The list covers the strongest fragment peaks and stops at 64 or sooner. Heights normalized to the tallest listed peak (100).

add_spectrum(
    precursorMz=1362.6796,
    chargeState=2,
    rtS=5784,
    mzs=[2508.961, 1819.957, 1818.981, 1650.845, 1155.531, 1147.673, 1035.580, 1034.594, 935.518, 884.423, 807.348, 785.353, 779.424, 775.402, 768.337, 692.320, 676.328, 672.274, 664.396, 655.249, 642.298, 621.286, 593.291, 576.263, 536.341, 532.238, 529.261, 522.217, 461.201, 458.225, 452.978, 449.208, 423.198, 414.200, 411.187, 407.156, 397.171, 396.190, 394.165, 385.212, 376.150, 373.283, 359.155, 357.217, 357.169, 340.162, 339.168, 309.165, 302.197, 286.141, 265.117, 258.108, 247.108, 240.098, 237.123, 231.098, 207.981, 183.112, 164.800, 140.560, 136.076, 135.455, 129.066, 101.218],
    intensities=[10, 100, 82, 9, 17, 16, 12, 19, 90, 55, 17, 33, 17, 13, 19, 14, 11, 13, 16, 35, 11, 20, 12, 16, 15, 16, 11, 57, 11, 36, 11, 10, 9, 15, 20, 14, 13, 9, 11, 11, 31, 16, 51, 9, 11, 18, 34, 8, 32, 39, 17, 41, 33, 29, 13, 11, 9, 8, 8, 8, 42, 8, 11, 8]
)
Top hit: YTEQVADVPAGNTC[Carbamidomethyl]ALVGVDQYLLK
Probability correct: 99%
Mods: carbamidomethylation on C14 | Chemical formula: C120H190N30O40S | Calculated mass: 2723.3476 Da | Explained intensity: 44% | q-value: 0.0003 | Organism: Phaeodactylum tricornutum | Measured neutral mass: 2723.345 Da | Order taken from the database: Y1-T2, V8-A10, G11-A15, G18-V19, L23-K25
Peak assignments: 136.076: imm(Y) | 237.123: a2 | 247.108: b2-H2O | 265.117: b2 | 286.141: internal VAD | 340.162: internal PAGN | 359.155: internal TEQ | 373.283: y3 | 376.150: b3-H2O | 394.165: b3 | 407.156: internal DQY | 458.225: internal TEQV | 522.217: b4 | 536.341: y4 | 593.291: a5 | 621.286: b5 | 664.396: y5 | 692.320: b6 | 779.424: y6 | 807.348: b7 | 935.518: y8 | 1034.594: y9 | 1147.673: y10 | 1650.845: y15

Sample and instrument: This sample is of Phaeodactylum tricornutum origin. Recorded for this sample: strain: Pt1 CCMP2561; material: cells; time: 7 days. Digestion was done with trypsin. Spectra were recorded on Q Exactive HF using HCD fragmentation.